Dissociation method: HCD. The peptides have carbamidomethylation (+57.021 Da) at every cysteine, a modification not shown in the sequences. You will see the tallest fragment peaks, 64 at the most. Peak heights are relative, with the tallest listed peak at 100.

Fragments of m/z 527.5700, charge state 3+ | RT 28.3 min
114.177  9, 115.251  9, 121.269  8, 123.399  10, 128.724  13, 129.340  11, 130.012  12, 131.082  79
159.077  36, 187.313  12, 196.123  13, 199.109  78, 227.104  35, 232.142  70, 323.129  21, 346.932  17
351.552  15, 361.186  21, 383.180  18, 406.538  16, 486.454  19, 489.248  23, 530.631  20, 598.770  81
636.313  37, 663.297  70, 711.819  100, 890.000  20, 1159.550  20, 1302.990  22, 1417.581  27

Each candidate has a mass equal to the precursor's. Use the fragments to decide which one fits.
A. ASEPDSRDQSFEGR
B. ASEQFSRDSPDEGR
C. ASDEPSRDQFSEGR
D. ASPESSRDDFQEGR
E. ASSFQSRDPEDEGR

D. Number of matched b and y ions: 5 for A, 4 for B, 4 for C, 8 for D and 4 for E.

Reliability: high, 99%
Fragment matches: a2 = 131.082; b2 = 159.077; internal-PE-28 = 199.109; internal-PE = 227.104; y2 = 232.142; y3 = 361.186; y4 = 489.248; y10^2 = 598.770; y5 = 636.313; y11^2 = 663.297; y12^2 = 711.819